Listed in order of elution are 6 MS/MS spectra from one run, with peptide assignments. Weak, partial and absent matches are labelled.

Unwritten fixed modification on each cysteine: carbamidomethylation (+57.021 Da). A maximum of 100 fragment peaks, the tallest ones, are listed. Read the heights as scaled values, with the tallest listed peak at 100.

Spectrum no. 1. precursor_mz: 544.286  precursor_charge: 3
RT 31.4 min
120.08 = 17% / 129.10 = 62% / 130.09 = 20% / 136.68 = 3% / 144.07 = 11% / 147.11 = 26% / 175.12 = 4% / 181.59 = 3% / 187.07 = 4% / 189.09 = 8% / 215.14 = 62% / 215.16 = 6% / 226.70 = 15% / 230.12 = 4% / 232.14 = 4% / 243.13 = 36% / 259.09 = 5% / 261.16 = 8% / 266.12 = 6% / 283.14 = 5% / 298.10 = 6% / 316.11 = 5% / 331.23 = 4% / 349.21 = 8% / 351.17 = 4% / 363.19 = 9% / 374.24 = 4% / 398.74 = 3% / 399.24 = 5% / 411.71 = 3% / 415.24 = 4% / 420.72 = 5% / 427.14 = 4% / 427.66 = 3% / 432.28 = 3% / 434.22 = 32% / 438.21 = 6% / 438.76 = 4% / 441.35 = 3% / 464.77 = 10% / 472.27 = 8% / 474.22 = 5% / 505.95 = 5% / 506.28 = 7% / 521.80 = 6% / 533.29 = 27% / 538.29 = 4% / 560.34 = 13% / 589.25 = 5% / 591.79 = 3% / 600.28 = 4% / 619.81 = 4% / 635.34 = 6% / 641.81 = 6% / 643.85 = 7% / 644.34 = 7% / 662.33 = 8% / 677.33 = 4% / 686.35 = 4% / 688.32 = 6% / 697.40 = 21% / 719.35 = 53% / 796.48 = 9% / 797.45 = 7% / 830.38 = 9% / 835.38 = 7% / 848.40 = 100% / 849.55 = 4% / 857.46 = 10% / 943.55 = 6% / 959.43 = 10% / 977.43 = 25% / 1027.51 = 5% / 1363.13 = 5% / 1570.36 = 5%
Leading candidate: DTKEDVFVHQTAIK
Conf.: near certain, 99%
Precursor neutral mass: 1629.836 Da; Termini: one end was not made by the enzyme
Assigned peaks: 120.08 -> immonium F | 129.10 -> y(1)-H2O | 130.09 -> y(1)-NH3 | 147.11 -> y(1) | 189.09 -> a(2) | 331.23 -> y(3) | 349.21 -> y(6)^2 | 398.74 -> y(7)^2 | 432.28 -> y(4) | 438.21 -> internal HQTA | 472.27 -> y(8)^2 | 474.22 -> b(4) | 505.95 -> y(13)^3 | 506.28 -> y(13)^3+i | 521.80 -> y(9)^2 | 538.29 -> precursor-H2O^3 | 560.34 -> y(5) | 589.25 -> b(5) | 600.28 -> b(10)^2 | 641.81 -> b(11)-H2O^2 | 643.85 -> y(11)^2 | 677.33 -> b(12)-H2O^2 | 688.32 -> b(6) | 697.40 -> y(6) | 796.48 -> y(7) | 835.38 -> b(7) | 943.55 -> y(8)

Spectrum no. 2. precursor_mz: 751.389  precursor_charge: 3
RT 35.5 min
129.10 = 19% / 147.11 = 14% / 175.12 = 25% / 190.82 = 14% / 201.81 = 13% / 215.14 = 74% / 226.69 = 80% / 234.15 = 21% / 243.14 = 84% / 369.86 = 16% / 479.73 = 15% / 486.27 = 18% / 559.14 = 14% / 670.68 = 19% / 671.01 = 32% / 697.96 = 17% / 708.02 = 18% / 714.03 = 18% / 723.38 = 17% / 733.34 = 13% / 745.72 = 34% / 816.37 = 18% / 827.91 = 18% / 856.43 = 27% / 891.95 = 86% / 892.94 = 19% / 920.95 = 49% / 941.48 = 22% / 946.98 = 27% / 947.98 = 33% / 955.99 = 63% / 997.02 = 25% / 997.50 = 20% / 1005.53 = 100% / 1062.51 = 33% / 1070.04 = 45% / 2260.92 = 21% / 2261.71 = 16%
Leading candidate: LEVQATDREENKQIALGTSK with a sodium ion in place of a proton (+21.982 Da) (unlocalised)
Conf.: toss-up, 40%
Alternatives: none of these (toss-up, 60%)
Precursor neutral mass: 2251.145 Da
Assigned peaks: 129.10 -> y(1)-H2O | 147.11 -> y(1) | 215.14 -> a(2) | 234.15 -> y(2) | 243.14 -> b(2) | 670.68 -> y(18)^3 | 671.01 -> y(18)^3+i | 745.72 -> precursor-NH3^3 | 856.43 -> y(15)^2 | 891.95 -> y(16)^2 | 946.98 -> y(17)-H2O^2 | 955.99 -> y(17)^2 | 997.02 -> y(18)-NH3^2 | 1005.53 -> y(18)^2 | 1070.04 -> y(19)^2

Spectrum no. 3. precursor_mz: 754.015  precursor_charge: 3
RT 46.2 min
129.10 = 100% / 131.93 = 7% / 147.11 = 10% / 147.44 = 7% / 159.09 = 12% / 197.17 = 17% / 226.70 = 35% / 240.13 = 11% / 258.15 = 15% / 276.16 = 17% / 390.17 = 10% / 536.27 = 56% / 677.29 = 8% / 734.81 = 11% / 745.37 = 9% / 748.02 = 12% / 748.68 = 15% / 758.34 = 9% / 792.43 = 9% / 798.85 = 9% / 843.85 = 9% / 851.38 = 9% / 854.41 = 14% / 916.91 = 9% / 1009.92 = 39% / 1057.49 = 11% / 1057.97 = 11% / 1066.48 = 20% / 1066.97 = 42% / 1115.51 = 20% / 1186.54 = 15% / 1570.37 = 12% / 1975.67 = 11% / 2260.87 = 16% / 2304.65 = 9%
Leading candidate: KLGEMWNNTAADDKQPYEK with a sodium ion in place of a proton (+21.982 Da); the site is not settled
Conf.: very likely, 90%
Precursor neutral mass: 2259.023 Da
Assigned peaks: 129.10 -> y(1)-H2O | 147.11 -> y(1) | 159.09 -> immonium W | 258.15 -> y(2)-H2O | 276.16 -> y(2) | 390.17 -> internal PYE | 536.27 -> y(4) | 677.29 -> b(12)^2 | 734.81 -> b(13)^2 | 745.37 -> b(6) | 748.02 -> precursor-H2O^3 | 758.34 -> y(13)^2 | 792.43 -> y(6) | 798.85 -> b(14)^2 | 851.38 -> y(14)^2 | 916.91 -> y(15)^2 | 1009.92 -> y(17)^2 | 1057.49 -> b(9)-NH3 | 1057.97 -> y(18)-NH3^2 | 1066.48 -> y(18)^2 | 1066.97 -> y(18)^2+i | 1115.51 -> y(9) | 1186.54 -> y(10)

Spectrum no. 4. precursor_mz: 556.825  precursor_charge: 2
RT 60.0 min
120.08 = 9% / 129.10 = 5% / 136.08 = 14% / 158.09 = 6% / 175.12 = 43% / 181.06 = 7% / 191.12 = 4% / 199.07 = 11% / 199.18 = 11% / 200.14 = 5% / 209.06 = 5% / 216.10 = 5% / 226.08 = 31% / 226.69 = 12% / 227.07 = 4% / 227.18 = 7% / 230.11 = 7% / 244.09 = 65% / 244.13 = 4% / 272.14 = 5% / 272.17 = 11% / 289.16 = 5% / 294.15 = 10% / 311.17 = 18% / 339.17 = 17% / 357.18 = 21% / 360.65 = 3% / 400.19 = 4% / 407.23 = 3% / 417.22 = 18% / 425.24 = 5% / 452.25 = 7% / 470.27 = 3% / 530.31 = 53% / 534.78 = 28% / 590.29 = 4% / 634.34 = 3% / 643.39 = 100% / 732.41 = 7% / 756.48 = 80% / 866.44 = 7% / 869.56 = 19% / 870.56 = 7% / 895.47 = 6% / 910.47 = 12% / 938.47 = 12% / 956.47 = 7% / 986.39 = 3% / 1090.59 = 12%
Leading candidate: DQLLLQNIR
Conf.: near certain, 98%
Precursor neutral mass: 1111.635 Da; Termini: one end was not made by the enzyme
Assigned peaks: 158.09 -> y(1)-NH3 | 175.12 -> y(1) | 199.18 -> internal LL-CO | 216.10 -> a(2) | 226.08 -> b(2)-H2O | 227.07 -> b(2)-NH3 | 227.18 -> internal LL | 244.09 -> b(2) | 339.17 -> b(3)-H2O | 357.18 -> b(3) | 452.25 -> b(4)-H2O | 470.27 -> b(4) | 530.31 -> y(4) | 643.39 -> y(5) | 756.48 -> y(6) | 869.56 -> y(7)

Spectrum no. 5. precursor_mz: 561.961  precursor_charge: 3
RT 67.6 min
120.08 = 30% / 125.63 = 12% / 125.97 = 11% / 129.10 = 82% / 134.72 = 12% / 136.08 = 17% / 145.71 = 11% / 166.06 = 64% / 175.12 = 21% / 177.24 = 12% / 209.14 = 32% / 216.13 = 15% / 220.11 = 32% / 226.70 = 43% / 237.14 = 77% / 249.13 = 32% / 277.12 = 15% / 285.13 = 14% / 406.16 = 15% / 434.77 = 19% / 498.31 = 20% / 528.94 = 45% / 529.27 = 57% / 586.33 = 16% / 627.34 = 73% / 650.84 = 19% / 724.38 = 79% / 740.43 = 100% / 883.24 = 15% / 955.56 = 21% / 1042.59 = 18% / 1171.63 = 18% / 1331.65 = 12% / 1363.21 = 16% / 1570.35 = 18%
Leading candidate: VHFEESSKLED(-h2o)LLR
Conf.: very likely, 85%
Alternatives: none of these (long shot, 15%)
Precursor neutral mass: 1682.861 Da
Assigned peaks: 120.08 -> immonium F | 175.12 -> y(1) | 209.14 -> a(2) | 216.13 -> internal SK | 237.14 -> b(2) | 249.13 -> internal FE-CO | 277.12 -> internal FE | 285.13 -> internal HF | 406.16 -> internal FEE | 434.77 -> y(7)^2 | 498.31 -> y(4) | 528.94 -> y(13)^3 | 529.27 -> b(9)^2 | 586.33 -> y(10)^2 | 627.34 -> y(5) | 650.84 -> y(11)^2 | 724.38 -> y(12)^2 | 740.43 -> y(6) | 955.56 -> y(8) | 1042.59 -> y(9) | 1171.63 -> y(10)

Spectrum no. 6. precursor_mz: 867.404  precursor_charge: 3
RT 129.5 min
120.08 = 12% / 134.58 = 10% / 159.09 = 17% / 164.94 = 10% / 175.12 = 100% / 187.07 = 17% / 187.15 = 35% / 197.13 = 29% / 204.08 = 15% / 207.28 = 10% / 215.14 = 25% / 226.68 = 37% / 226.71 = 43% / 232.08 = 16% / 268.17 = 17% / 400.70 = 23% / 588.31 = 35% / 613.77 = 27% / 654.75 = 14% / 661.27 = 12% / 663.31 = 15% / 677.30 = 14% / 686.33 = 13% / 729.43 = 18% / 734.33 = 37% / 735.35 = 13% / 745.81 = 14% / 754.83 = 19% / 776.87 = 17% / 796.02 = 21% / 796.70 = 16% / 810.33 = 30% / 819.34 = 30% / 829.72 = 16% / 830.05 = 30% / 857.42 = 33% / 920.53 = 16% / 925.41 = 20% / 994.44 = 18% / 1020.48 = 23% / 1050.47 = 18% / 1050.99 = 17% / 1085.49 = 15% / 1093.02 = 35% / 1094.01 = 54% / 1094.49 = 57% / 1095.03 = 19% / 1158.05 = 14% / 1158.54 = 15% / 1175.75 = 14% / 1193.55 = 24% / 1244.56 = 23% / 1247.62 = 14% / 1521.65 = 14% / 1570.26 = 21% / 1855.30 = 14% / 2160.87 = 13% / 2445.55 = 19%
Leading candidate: ITAQSIEELCAVNLYGPDAQVDR and a calcium ion in place of two protons (+37.947 Da), position not fixed by the fragments
Conf.: toss-up, 40%
Alternatives: none of these (toss-up, 60%)
Precursor neutral mass: 2599.190 Da
Assigned peaks: 175.12 -> y(1) | 187.15 -> a(2) | 197.13 -> b(2)-H2O | 215.14 -> b(2) | 268.17 -> b(3)-H2O | 400.70 -> y(7)^2 | 588.31 -> y(5) | 686.33 -> y(6)-NH3 | 829.72 -> y(22)^3 | 830.05 -> y(22)^3+i | 857.42 -> y(8) | 1020.48 -> y(9) | 1050.47 -> y(18)^2 | 1085.49 -> y(19)-NH3^2 | 1094.01 -> y(19)^2 | 1158.05 -> y(20)^2 | 1193.55 -> y(21)^2 | 1247.62 -> y(11)

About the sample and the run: Material from Homo sapiens was analysed. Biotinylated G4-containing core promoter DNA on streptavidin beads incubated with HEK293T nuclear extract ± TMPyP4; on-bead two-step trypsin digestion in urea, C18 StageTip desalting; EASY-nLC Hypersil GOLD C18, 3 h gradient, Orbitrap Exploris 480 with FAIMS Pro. Sample conditions: strain: HEK293T; material: nuclear extract; extract: pull-down with biotinylated G4-containing core promoter DNA; treatment: vehicle (DMSO). Cleavage enzyme: trypsin. Acquisition: HCD on Orbitrap Exploris 480.